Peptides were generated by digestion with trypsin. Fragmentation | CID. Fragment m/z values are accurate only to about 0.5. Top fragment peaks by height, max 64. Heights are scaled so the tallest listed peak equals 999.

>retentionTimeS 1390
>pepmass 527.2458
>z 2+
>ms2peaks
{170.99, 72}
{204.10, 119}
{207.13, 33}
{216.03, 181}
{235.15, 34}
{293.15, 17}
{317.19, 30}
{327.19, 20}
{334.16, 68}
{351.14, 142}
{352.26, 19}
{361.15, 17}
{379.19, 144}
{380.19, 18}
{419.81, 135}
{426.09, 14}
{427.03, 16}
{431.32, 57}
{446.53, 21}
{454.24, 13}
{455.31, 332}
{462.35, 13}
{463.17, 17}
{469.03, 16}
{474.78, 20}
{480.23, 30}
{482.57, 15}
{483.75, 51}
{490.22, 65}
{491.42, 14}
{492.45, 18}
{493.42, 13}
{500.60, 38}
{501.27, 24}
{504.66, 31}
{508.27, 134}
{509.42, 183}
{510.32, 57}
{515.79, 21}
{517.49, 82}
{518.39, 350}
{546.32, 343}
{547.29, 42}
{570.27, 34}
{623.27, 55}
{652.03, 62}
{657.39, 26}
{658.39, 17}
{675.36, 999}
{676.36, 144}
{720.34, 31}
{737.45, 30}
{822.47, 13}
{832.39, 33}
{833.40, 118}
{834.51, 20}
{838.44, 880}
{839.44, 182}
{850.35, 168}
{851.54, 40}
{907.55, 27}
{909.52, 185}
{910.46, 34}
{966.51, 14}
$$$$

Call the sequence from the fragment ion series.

Neutral precursor mass: 1052.477 Da, from m/z 527.2458 at charge 2+.

y ions read from the C-terminal end; the starting point is water plus a proton (19.018):
y2 204.10: +185.08 = a gap consistent with A + N, or G + K/Q
y3 317.19: +113.09 = L/I
y4 431.32: +114.13 = N
y5 546.32: +115.00 = D
y6 675.36: +129.04 = E
y7 838.44: +163.08 = Y
y8 909.52: +71.08 = A
Beyond the last y ion, up to the whole peptide (MH+): 143.96 = a gap consistent with G + S

We read the b series from the N-terminus, starting from a proton (1.007):
b? 216.03: +215.02 = a gap consistent with K/Q + S, or N + T
b? 379.19: +163.16 = Y
b? 508.27: +129.08 = E
b? 623.27: +115.00 = D
b? 737.45: +114.18 = N
b? 850.35: +112.90 = L/I
b? 907.55: +57.20 = G
The last b ion falls 127.92 short of MH+ minus water, which corresponds to K/Q

What the steps support is [gap 143.96]AYEDNLG(K/Q); they leave the rest open. L is written for L/I.

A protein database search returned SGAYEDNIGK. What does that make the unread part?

- SG: calculated 144.053, observed 143.96
The whole peptide comes to 1052.477 Da, against 1052.477 measured.

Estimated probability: 99%
Marked peaks: 675.36: y6, 838.44: y7, 518.39: p-H2O^2, 546.32: y5, 455.31: y8^2, 909.52: y8, 839.44: y7 iso1, 216.03: b3, 850.35: b8, 676.36: y6 iso1, 379.19: b4, 351.14: a4, 419.81: y7^2, 508.27: b5, 204.10: y2, 833.40: b8-NH3, 490.22: b5-H2O, 431.32: y4, 623.27: b6, 483.75: y9^2, 547.29: y5 iso1, 851.54: b8 iso1, 910.46: y8 iso1, 832.39: b8-H2O, 720.34: b7-NH3, 737.45: b7, 317.19: y3, 480.23: a5, 907.55: b9, 657.39: y6-H2O, 834.51: b8-NH3 iso1, 380.19: b4 iso1